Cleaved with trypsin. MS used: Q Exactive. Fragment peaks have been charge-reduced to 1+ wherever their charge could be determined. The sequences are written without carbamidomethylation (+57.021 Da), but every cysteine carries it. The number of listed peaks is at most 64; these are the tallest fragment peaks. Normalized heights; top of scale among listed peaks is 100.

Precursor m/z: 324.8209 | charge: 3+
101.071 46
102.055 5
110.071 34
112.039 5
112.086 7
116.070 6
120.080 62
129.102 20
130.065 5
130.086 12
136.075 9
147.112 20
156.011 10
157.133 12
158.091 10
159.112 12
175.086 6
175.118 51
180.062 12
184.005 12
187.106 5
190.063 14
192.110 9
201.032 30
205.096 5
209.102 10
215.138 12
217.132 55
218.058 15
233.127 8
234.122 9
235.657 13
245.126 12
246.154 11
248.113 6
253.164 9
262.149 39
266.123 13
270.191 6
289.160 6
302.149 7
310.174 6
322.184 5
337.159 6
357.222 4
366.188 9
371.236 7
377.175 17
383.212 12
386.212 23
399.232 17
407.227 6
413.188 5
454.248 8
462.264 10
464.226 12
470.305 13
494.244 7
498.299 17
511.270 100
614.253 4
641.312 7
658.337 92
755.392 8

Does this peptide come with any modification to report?
No reportable modification.

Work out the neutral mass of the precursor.
971.441 Da, where the mass equals 3 times (m/z − 1.00728).

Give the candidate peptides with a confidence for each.
GCPFGAHAR
Chance of being right: 0.99

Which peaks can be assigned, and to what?
y1 (175.118), y2 (246.154), y3 (383.212), y3^2 (192.110), y4 (454.248), y5 (511.270), y6 (658.337), y7 (755.392), b2 (218.058), y1-NH3 (158.091), y3-NH3 (366.188), y5-NH3 (494.244), y6-NH3 (641.312), a2 (190.063), int. FG (205.096), int. AH (209.102), int. PF-CO (217.132), int. PF (245.126), int. GAH (266.123), int. PFG (302.149), int. GAHA (337.159), int. FGAH (413.188), immonium H (110.071), immonium R-NH3 (112.086), immonium F (120.080)

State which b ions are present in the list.
b2.